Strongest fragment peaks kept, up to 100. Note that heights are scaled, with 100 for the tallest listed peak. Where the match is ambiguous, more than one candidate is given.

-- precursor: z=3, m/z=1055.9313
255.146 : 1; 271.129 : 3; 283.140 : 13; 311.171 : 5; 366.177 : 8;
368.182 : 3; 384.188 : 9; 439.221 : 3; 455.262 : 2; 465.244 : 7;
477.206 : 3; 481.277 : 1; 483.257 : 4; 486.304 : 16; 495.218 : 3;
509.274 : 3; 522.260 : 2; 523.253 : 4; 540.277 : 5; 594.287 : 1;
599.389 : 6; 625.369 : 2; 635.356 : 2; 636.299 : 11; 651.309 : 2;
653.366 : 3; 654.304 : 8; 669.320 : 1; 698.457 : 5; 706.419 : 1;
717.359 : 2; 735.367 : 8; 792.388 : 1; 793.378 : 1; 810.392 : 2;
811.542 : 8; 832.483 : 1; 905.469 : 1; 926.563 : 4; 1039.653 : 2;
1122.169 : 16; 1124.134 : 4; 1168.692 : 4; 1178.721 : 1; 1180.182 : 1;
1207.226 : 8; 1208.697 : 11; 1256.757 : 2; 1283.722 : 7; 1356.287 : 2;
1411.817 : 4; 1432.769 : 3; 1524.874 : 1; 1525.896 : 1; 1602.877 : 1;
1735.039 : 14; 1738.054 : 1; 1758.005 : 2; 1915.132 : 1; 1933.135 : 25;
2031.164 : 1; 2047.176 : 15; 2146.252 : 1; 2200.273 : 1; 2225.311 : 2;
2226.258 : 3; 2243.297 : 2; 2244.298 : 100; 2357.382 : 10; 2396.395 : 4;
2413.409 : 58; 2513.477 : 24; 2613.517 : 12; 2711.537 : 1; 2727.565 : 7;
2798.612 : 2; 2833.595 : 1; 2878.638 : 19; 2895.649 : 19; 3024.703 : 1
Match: (ac)-VEPANTVGLPVNPTPLLKDELDIVIPTIR
Match probability: 99%
Other possibilities: none found
Modified residues: acetylation on the N-terminus; Formula: C144H241N35O44; Theoretical neutral mass: 3164.7697 Da; Mass error: +0.8 ppm; Neutral mass: 3164.772 Da; Order taken from the database: P13-T14, P15-L17, P26-R29
Marked peaks: 2413.409 -> y22; 1933.135 -> y17; 2895.649 -> y27; 1122.169 -> y20++; 486.304 -> y4; 2047.176 -> y18; 1735.039 -> y15; 283.140 -> int. PAN; 2613.517 -> y24; 636.299 -> b6-H2O; 384.188 -> int. PANT; 1207.226 -> y22++; 811.542 -> y7; 735.367 -> b7-H2O; 654.304 -> b6; 1283.722 -> y11; 2727.565 -> y25; 599.389 -> y5; 540.277 -> int. PANTVG; 311.171 -> int. PVN; 698.457 -> y6; 926.563 -> y8; 1411.817 -> y12; 2396.395 -> y22-NH3; 483.257 -> int. PANTV; 1168.692 -> y10; 2226.258 -> y20-NH3; 368.182 -> b3; 509.274 -> int. PVNPT; 439.221 -> b4; 271.129 -> b2; 1039.653 -> y9; 810.392 -> b8; 1256.757 -> y23++; 2225.311 -> y20-H2O; 2798.612 -> y26; 2243.297 -> y20; 793.378 -> b8-NH3; 2146.252 -> y19; 905.469 -> b9-H2O; 706.419 -> y12++; 1915.132 -> y17-H2O; 792.388 -> b8-H2O; 3024.703 -> y28

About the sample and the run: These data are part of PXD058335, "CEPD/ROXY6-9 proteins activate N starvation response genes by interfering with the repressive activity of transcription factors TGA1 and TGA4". Sample from Arabidopsis thaliana. Conditions of this sample: strain: Col-0; material: root; treatment: biotin 150 µM, 1 h; extract: streptavidin pull-down of biotinylated proteins. Digestion protease: trypsin. The peptides were measured on Q Exactive HF. Peaks come from MaxQuant's processed lists, in which most multiply charged fragments are given as 1+.